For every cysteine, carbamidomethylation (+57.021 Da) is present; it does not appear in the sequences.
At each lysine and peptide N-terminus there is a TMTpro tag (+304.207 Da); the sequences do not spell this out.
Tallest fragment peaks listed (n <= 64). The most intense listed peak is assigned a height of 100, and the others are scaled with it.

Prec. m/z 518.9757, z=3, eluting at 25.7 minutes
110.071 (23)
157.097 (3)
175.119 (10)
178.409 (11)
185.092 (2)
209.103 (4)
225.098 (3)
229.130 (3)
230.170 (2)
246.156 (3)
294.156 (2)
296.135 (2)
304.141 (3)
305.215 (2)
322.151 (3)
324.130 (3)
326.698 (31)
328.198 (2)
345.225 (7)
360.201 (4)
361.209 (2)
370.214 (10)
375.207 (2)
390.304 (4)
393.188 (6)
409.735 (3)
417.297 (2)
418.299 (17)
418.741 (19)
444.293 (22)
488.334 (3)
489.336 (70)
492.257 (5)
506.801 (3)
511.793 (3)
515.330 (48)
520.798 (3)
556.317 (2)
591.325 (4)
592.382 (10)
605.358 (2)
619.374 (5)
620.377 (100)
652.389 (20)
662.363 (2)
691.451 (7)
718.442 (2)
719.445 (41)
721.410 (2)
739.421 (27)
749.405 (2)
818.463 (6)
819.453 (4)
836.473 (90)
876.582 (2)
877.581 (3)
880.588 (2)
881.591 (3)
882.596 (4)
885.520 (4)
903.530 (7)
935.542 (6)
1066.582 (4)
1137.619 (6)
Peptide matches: {"LAMVPSHAVVAR": 0.99}
Molecular formula: C63[13C]7H120N18[15N]2O17S | Monoisotopic mass: 1553.9037 Da | Precursor error: +1.0 ppm | Cleavages seen: 11 of 11 | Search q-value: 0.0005 | Source protein: Serotransferrin (TF, Q29443) | Position in protein: 266-277 | Precursor neutral mass: 1553.905 Da
Annotation: 620.38 -> b3; 836.47 -> y8; 489.34 -> b2; 515.33 -> y5; 719.45 -> b4; 326.70 -> y6++; 739.42 -> y7; 110.07 -> H immonium; 444.29 -> y4; 652.39 -> y6; 418.74 -> y8++; 418.30 -> b1; 592.38 -> a3; 370.21 -> y7++; 175.12 -> y1; 903.53 -> b6; 345.23 -> y3; 691.45 -> a4; 1137.62 -> y11; 818.46 -> y8-H2O; 393.19 -> int PSHA; 935.54 -> y9; 492.26 -> int PSHAV; 885.52 -> b6-H2O; 209.10 -> int HA; 1066.58 -> y10; 390.30 -> a1; 819.45 -> y8-NH3; 591.33 -> int PSHAVV; 229.13 -> y2-NH3; 409.74 -> y8-H2O++; 225.10 -> int SH; 520.80 -> b7++; 157.10 -> int PS-CO; 246.16 -> y2; 511.79 -> b7-H2O++; 304.14 -> int PSH-H2O; 322.15 -> int PSH; 305.22 -> whole tag; 296.14 -> int SHA; 328.20 -> y3-NH3; 721.41 -> y7-H2O; 556.32 -> b8++; 185.09 -> int PS; 361.21 -> y7-H2O++

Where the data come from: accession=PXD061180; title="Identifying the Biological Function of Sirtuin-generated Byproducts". The sample is from Homo sapiens. Sample conditions: strain: HCT116; material: cell lysate; extract: soluble fraction after 48-58 °C heat gradient; multiplexed treatments: water control, O-acetyl-ADP-ribose, ADP-ribose, nicotinamide, NAD, AMP (1 mM each). Cleavage enzyme: trypsin. The peptide ions were fragmented by HCD; the mass spectrometer was Orbitrap Fusion Lumos.